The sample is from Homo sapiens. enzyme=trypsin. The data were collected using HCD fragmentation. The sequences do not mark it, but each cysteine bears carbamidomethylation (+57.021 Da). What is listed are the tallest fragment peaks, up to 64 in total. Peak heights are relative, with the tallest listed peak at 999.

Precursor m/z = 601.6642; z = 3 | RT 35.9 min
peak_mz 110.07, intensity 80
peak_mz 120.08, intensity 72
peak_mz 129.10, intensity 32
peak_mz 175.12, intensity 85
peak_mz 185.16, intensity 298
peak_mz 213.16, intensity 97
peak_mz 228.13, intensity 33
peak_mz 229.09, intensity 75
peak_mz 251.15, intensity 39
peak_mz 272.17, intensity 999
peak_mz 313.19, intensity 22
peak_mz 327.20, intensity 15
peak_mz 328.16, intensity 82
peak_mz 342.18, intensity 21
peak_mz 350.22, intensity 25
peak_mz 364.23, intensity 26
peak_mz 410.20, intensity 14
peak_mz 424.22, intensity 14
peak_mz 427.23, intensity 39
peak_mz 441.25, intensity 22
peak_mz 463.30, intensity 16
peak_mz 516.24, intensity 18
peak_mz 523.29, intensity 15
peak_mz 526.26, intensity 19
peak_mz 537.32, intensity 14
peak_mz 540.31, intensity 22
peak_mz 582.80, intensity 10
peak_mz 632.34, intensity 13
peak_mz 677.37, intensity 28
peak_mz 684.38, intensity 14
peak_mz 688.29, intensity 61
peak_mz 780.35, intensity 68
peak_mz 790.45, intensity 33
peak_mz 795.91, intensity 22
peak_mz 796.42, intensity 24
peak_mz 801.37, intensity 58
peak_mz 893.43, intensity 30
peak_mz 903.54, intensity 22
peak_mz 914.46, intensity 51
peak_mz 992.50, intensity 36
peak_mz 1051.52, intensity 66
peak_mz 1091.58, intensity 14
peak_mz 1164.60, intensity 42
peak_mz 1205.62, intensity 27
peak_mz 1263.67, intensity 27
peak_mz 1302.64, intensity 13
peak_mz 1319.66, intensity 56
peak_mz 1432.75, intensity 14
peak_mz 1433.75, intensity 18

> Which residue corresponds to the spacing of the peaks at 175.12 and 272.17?
The interval measures 97.05 and matches proline (P), residue mass 97.05.

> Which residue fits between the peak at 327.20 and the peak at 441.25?
The gap is 114.05, which matches asparagine (N), residue mass 114.04.

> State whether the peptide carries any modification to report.
Modifications to report: none.

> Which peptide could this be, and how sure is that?
VLNNVVIHLLGDEDPR (99%)

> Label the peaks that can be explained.
  110.07 immonium H
  175.12 y1+
  185.16 a2+
  213.16 b2+
  228.13 int LN
  229.09 int NN
  251.15 int IH
  272.17 y2+
  313.19 int NVV
  327.20 b3+
  328.16 int NNV
  342.18 int LNN
  350.22 int VIH
  364.23 int IHL
  424.22 b4-NH3+
  427.23 int NNVV
  441.25 b4+
  463.30 int VIHL
  516.24 y4+
  523.29 b5-NH3+
  526.26 y9++
  540.31 b5+
  582.80 y10++
  632.34 y11++
  688.29 y6+
  795.91 y14++
  796.42 y14++ iso1
  801.37 y7+
  914.46 y8+
  1051.52 y9+
  1164.60 y10+
  1263.67 y11+